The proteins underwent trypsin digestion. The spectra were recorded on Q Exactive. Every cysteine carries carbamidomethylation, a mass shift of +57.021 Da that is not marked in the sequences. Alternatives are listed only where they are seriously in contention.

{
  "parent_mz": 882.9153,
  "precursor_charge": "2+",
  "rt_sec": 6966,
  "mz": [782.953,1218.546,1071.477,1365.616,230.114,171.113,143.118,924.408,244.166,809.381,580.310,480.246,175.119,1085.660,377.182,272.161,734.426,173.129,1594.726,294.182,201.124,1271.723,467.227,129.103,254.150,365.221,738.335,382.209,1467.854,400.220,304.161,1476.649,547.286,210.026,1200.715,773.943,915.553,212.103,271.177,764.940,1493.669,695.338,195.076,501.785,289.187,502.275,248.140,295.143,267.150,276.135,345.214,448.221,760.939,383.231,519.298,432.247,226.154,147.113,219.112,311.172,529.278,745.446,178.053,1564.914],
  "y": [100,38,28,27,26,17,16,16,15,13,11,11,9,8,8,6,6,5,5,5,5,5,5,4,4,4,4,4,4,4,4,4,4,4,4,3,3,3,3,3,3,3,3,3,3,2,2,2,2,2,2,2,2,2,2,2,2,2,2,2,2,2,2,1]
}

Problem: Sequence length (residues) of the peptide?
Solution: Residues: 14.

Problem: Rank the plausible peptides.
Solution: AVTQFFFDNDLYER
Confidence in the match: secure

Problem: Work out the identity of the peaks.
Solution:
143.118,a2
171.113,b2
173.129,int. VT-CO
175.119,y1
201.124,int. VT
212.103,int. TQ-H2O
230.114,int. TQ
244.166,a3
248.140,int. QF-CO
254.150,b3-H2O
267.150,int. FF-CO
272.161,b3
276.135,int. QF
295.143,int. FF
304.161,y2
377.182,int. TQF
382.209,b4-H2O
400.220,b4
467.227,y3
529.278,b5-H2O
547.286,b5
580.310,y4
695.338,y5
738.335,y11-H2O^2
809.381,y6
924.408,y7
1071.477,y8
1218.546,y9
1365.616,y10
1476.649,y11-NH3
1493.669,y11
1594.726,y12

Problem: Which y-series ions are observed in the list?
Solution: y1, y2, y3, y4, y5, y6, y7, y8, y9, y10, y11 and y12.